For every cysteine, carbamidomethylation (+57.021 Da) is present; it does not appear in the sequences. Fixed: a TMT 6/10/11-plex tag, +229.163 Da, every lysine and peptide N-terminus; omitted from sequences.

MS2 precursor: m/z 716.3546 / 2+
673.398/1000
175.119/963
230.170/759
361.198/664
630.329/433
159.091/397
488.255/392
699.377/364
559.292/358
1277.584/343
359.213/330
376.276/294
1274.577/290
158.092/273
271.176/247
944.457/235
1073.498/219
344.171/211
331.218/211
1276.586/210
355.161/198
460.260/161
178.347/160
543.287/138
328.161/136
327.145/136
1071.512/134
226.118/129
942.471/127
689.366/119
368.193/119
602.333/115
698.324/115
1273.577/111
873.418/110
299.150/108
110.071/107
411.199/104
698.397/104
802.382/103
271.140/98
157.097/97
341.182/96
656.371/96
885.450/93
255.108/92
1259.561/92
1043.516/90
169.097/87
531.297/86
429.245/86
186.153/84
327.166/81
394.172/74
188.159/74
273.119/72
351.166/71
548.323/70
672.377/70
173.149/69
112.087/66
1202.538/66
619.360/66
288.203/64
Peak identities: y1 +R 175.119, y2 +W 361.198, y7 802.382, y8 +A 873.418, y9 +A 944.457, y10 +E 1073.498, b1 +E 359.213, b2 +E 488.255, b3 +A 559.292, b4 +A 630.329, b7 +SPA 885.450, b8 +G 942.471, b9 +E 1071.512, y1-NH3 158.092, y2-NH3 344.171, y6-NH3 698.324, a1 331.218, a2 460.260, a3 531.297, a4 602.333, a9 1043.516, internal-PA 169.097, internal-PAG 226.118, internal-AASP 327.166, internal-PAGE 355.161, R-NH3 immonium 112.087, W immonium 159.091, tag ion 230.170
Hits:
1. EEAASPAGEWR [99%]
PTMs: only the fixed ones | Calculated monoisotopic mass: 1430.6993 Da | Backbone bonds with an ion: 8 of 10 | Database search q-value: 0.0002 | From protein: Metal transporter CNNM3 (CNNM3, Q8NE01) | Protein positions: 88-98 | Organism: Homo sapiens | Neutral mass: 1430.695 Da

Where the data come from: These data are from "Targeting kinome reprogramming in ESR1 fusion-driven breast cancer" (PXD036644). Species in the dataset: Homo sapiens and Mus musculus. Sample details: material: patient-derived xenograft tumor; clinical group: ER-positive breast cancer; fraction: 05. Protein cleavage by trypsin. Spectra from LTQ Orbitrap, fragmentation method HCD.